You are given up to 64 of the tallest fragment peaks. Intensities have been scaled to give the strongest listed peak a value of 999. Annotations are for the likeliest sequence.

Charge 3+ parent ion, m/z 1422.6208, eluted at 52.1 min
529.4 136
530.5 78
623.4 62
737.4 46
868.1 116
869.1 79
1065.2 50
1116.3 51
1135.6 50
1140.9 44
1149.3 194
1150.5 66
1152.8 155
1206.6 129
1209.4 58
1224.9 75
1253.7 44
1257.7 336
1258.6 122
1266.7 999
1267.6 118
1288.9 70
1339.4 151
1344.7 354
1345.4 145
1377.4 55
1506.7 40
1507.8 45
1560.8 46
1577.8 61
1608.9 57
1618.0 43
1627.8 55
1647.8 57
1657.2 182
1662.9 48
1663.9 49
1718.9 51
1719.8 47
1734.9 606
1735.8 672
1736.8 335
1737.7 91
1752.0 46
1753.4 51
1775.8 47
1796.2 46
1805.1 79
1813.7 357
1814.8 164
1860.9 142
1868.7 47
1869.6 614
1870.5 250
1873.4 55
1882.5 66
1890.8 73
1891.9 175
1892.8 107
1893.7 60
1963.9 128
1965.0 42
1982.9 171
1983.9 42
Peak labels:
mz,ion
529.4,y4+
1734.9,y14+
868.1,y14++
1963.9,y16+ +ND
1506.7,y24++
1627.8,y26++ +LE
1344.7,y34+++
1253.7,b12+
1152.8,y9-NH3+
623.4,b6-H2O+
1752.0,b30-H2O++
1735.8,y14+ isotope
1965.0,y16+ isotope
Leading candidate: FSPATHPSEGLEENYC[Carbamidomethyl]RNPDNDPQGPWC[Carbamidomethyl]YTTDPEKR selected as M+1
How sure: 0.30
Competing matches: FSPATHPSEGLEEN[Deamidated]YC[Carbamidomethyl]RNPDNDPQGPWC[Carbamidomethyl]YTTDPEKR (0.10); FSPATHPSEGLEENYC[Carbamidomethyl]RN[Deamidated]PDNDPQGPWC[Carbamidomethyl]YTTDPEKR (0.10); none of these (0.50)
Neutral mass: 4264.841 Da (M+1 peak)

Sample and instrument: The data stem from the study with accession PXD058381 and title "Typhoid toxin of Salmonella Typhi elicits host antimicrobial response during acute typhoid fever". The sample originates from Homo sapiens. The sample: material: blood plasma, immunodepleted of 14 abundant proteins. Proteolysis was carried out with trypsin. Spectra from LTQ Orbitrap Elite, fragmentation method CID. The fragment scans are low resolution (about ±0.5 m/z).